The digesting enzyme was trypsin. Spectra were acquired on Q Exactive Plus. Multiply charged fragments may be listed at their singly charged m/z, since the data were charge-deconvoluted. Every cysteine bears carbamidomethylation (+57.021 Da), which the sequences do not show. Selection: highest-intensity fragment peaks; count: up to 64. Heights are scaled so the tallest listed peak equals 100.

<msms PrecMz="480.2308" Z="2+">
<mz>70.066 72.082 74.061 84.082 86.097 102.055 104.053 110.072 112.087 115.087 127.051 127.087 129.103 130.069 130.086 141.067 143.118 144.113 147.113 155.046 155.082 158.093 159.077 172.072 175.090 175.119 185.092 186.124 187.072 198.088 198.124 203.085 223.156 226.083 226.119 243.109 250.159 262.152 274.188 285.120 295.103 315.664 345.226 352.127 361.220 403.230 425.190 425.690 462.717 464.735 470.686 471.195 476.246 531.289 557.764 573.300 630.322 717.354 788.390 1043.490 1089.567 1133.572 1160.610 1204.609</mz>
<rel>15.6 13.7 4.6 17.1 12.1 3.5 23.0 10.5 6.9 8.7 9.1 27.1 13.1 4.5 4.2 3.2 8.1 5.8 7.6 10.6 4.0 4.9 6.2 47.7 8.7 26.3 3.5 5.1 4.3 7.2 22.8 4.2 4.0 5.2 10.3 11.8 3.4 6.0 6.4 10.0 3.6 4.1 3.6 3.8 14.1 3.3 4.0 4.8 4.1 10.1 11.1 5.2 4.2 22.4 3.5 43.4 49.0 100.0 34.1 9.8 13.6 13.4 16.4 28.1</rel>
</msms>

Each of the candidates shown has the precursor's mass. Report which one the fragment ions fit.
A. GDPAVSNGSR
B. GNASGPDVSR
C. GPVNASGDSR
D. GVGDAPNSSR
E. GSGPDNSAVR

B, sequence GNASGPDVSR.

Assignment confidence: secure, 99%
Matched peaks:
717.354,y7+
630.322,y6+
172.072,b2+
573.300,y5+
788.390,y8+
127.087,int. GP-CO
175.119,y1+
70.066,Imm-P
361.220,y3+
72.082,Imm-V
243.109,b3+
155.046,b2-NH3+
112.087,Imm-R-NH3
159.077,int. AS
262.152,y2+
226.083,b3-NH3+
158.093,y1-NH3+
476.246,y4+
315.664,y6++
155.082,int. GP
141.067,int. AS-H2O